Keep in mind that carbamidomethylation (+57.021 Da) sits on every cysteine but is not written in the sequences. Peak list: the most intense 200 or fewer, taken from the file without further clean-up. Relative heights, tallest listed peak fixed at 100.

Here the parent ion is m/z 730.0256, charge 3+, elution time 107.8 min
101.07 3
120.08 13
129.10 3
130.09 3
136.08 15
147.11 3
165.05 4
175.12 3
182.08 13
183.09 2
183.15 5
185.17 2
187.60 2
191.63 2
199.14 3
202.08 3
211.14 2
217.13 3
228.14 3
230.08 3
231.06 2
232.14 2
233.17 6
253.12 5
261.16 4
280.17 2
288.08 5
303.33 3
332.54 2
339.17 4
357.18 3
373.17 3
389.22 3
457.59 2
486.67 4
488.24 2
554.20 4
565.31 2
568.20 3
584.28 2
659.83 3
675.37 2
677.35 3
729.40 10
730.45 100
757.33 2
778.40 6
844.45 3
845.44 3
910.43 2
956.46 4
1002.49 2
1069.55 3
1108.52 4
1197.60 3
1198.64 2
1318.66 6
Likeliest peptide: DDGIEINLPISNETTETAQK (prob. 90%)
PTMs: none
Formula: C91H150N24O38
Precursor neutral mass: 2187.055 Da
Order not shown by the fragments: I4-N7, P9-I10, S11-E13, T15-Q19
Fragment assignments:
778.40,y7
1318.66,y12
288.08,b3
1108.52,y10
129.10,y1-H2O
147.11,y1
101.07,imm. Q
659.83,y12^2+
130.09,y1-NH3
677.35,y6
231.06,b2
757.33,b7

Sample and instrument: Protease: trypsin. Dissociation method: HCD.